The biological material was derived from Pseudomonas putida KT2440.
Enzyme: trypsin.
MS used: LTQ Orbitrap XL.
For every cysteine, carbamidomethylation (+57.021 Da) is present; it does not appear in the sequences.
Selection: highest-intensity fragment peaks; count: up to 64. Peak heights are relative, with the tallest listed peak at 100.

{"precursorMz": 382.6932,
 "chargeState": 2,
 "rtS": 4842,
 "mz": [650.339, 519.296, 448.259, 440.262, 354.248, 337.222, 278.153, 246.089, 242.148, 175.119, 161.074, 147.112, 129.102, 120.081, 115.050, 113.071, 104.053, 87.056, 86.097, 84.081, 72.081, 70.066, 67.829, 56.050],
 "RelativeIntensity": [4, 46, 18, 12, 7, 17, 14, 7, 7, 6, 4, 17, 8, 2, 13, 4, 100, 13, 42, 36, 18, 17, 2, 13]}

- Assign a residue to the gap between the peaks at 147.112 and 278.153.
  Between the peaks lies a gap of 131.041, matching methionine (M), for which the residue mass is 131.040.

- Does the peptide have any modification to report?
  No, none.

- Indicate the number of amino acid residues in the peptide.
  Residues: 8.

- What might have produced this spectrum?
  GGMAGLMK
Confidence: 99%

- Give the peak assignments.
  * 84.081 = imm. K-NH3
* 86.097 = imm. L/I
* 87.056 = a2+
* 104.053 = imm. M
* 115.050 = b2+
* 129.102 = y1-H2O+
* 147.112 = y1+
* 242.148 = internal AGL
* 246.089 = b3+
* 278.153 = y2+
* 448.259 = y4+
* 519.296 = y5+
* 650.339 = y6+

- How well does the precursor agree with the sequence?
  Error in ppm: -0.3 (calculated m/z 382.6933).